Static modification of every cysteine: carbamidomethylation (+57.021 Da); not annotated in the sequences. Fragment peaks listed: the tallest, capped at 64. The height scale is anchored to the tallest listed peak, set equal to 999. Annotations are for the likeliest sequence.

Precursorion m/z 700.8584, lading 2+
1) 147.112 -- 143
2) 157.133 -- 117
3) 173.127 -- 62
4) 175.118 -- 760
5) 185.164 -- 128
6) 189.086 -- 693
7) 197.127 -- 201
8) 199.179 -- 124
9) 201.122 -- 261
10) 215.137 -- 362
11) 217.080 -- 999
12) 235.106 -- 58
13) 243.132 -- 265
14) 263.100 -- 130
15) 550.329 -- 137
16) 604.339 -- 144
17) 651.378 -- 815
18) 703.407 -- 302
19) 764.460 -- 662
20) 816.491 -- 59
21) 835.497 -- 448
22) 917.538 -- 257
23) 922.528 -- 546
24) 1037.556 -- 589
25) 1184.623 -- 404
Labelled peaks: y1 175.118; y4 550.329; y5 651.378; y6 764.460; y7 835.497; y8 922.528; y9 1037.556; y10 1184.623; b2 217.080; a2 189.086; internal IT-H2O 197.127; internal IT 215.137; internal FD-CO 235.106; internal FD 263.100
Top hit: SEFDSAITYLVR 99%
Modified residues: none | Elemental formula: C63H97N15O21 | Observed mass: 1399.702 Da | Order not fixed by the main ion series: S1-E2, Y9-V11

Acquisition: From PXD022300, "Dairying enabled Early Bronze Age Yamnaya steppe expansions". Experimental condition: organism: Homo sapiens; material: dental calculus (ancient). Proteins were cut into peptides with trypsin. The data come from Q Exactive HF.